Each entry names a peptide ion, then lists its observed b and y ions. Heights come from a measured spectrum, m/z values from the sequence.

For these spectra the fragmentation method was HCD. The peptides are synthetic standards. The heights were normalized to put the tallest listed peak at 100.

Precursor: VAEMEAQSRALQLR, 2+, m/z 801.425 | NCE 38
171.113 75 b2
175.119 100 y1
288.203 12 y2
300.155 71 b3
416.262 12 y3
422.262 5 y7^2+
431.196 10 b4
486.291 6 y8^2+
521.809 58 y9^2+
529.346 10 y4
537.256 6 b10^2+
560.238 3 b5
586.331 5 y10^2+
600.383 29 y5
651.851 55 y11^2+
716.372 14 y12^2+
751.891 17 y13^2+
1002.467 12 b9
1042.612 5 y9
1073.504 6 b10
1186.589 13 b11
1314.647 17 b12
1427.731 8 b13

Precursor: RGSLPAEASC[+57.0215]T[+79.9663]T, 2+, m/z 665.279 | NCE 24
120.066 3 y1
214.130 2 b2
301.080 12 y2
301.162 3 b3
356.193 13 b7^2+
391.711 21 b8^2+
414.246 77 b4
435.227 25 b9^2+
461.110 23 y3
515.243 2 b10^2+
548.142 47 y4
582.336 27 b6
605.750 2 b11^2+
619.179 26 y5
711.378 76 b7
748.222 11 y6
782.416 100 b8
869.448 64 b9
916.312 51 y8
1029.478 62 b10

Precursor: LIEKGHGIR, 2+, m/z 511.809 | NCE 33
175.119 48 y1
227.175 24 b2
288.203 8 y2
334.204 16 y6^2+
345.224 11 y3
398.725 23 y7^2+
455.267 24 y8^2+
482.283 11 y4
539.305 60 y5
667.400 44 y6
796.442 100 y7
848.499 6 b8
909.526 10 y8

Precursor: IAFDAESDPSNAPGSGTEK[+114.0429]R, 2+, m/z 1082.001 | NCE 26
175.119 6 y1
417.257 5 y2
447.224 7 b4
518.261 6 b5
546.299 3 y3
647.304 9 b6
657.823 5 y12^2+
704.369 7 y5
734.336 4 b7
848.422 4 y7
849.362 51 b8
858.893 7 y16^2+
916.406 6 y17^2+
945.475 100 y8
989.940 15 y18^2+
1016.512 20 y9
1025.459 9 y19^2+
1130.555 6 y10
1147.490 4 b11
1217.587 5 y11
1218.527 40 b12
1314.640 97 y12
1429.667 15 y13
1516.699 19 y14
1645.741 5 y15

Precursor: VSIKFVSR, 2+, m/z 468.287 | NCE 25
175.119 5 y1
187.108 19 b2
262.151 7 y2
300.192 1 b3
318.695 22 y5^2+
361.219 18 y3
375.237 45 y6^2+
418.753 100 y7^2+
428.287 5 b4
508.288 87 y4
575.355 5 b5
636.383 70 y5
674.424 3 b6
749.467 27 y6
761.456 2 b7
836.499 13 y7